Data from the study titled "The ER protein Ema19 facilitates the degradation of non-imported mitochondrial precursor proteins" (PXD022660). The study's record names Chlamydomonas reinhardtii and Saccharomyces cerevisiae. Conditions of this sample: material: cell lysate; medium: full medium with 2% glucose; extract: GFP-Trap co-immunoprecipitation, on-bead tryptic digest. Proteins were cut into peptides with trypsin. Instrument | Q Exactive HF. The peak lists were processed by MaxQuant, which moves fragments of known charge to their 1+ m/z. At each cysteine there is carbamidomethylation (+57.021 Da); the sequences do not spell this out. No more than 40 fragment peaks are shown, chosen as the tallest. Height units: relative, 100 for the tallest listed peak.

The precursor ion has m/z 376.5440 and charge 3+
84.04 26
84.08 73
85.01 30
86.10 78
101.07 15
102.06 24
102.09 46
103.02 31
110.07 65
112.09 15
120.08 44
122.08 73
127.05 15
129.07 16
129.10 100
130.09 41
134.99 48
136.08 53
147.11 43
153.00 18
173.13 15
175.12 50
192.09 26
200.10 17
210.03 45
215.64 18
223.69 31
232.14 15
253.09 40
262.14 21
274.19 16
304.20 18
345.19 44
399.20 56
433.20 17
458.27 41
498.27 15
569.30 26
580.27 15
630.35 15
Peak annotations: 147.11 y1 | 262.14 y2 | 399.20 y3 | 200.10 y3(2+) | 498.27 y4 | 569.30 y5 | 345.19 b3 | 458.27 b4 | 630.35 b6 | 129.10 y1-18 | 130.09 y1-17 | 84.08 immonium K-17 | 86.10 immonium L/I | 110.07 immonium H | 112.09 immonium R-17
Call: SRTLTAVHDK, very strong, 99%
Modified residues: none | Formula: C47H82N16O16 | Calculated mass: 1126.6095 Da | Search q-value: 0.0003